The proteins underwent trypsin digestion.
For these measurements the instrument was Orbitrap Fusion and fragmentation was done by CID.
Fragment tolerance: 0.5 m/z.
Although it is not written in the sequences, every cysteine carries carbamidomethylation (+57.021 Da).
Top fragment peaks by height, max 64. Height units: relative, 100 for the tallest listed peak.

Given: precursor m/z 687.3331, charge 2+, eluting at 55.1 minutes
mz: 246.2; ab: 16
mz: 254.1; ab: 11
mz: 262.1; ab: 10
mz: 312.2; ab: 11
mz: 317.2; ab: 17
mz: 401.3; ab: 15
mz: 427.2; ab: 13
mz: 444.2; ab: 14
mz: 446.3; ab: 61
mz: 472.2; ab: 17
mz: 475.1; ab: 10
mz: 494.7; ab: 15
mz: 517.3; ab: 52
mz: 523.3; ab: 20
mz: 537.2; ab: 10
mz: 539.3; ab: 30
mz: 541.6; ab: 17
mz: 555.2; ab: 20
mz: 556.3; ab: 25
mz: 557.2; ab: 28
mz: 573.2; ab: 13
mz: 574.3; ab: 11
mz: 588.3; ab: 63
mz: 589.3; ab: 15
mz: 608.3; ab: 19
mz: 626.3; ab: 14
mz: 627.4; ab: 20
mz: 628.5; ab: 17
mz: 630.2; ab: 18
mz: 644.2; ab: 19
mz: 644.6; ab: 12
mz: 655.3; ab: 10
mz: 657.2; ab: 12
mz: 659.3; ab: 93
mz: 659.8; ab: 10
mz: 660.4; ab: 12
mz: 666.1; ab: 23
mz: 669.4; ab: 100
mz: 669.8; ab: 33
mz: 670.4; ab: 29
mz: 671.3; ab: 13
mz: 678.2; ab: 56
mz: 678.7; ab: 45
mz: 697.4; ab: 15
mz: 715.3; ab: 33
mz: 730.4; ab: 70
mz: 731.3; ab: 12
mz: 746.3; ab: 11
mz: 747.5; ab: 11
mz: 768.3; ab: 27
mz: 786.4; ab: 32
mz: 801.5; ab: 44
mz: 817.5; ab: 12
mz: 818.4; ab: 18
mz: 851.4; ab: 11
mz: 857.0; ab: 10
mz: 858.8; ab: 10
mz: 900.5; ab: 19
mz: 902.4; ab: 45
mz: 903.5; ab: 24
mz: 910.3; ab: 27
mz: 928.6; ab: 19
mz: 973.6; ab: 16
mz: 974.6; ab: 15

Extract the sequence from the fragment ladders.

Precursor neutral mass is 1372.652 Da (m/z 687.3331, charge state 2+).

y ions in order from the C-terminus, measured from water plus a proton (19.018):
y2 246.2: +227.2 = perhaps A + R, or K/Q + V, or L/I + N (order unknown)
y3 317.2: +71.0 = A
y4 446.3: +129.1 = E
y5 517.3: +71.0 = A
y6 588.3: +71.0 = A
y7 659.3: +71.0 = A
y8 730.4: +71.1 = A
y9 801.5: +71.1 = A
y10 902.4: +100.9 = T
y11 973.6: +71.2 = A
Gap from the last y ion to MH+: 400.1 = residues left unassigned

b series (read from the N-terminus; start 1.007, a proton):
b? 472.2: +471.2 = residues left unassigned
b? 573.2: +101.0 = T
b? 644.2: +71.0 = A
b? 715.3: +71.1 = A
b? 786.4: +71.1 = A

Putting the steps together: (400.1 Da)ATAAAAAEA(227.2 Da). This is not a full sequence.

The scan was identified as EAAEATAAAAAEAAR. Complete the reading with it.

- EAAE: calculated 400.159, observed 400.1
- AR: calculated 227.138, observed 227.2
Its calculated mass is 1372.658 Da, and the precursor gives 1372.652.

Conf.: high
Assigned peaks: 246.2 = y2, 317.2 = y3, 446.3 = y4, 517.3 = y5, 588.3 = y6, 659.3 = y7, 730.4 = y8, 801.5 = y9, 902.4 = y10, 973.6 = y11, 472.2 = b5, 573.2 = b6, 644.2 = b7, 715.3 = b8, 786.4 = b9, 254.1 = b3-18, 555.2 = b6-18, 626.3 = b7-18, 697.4 = b8-18, 768.3 = b9-18, 444.2 = a5, 401.3 = b4 or y9^2+, 678.2 = precursor-18^2+, 589.3 = y6 isotope, 731.3 = y8 isotope, 903.5 = y10 isotope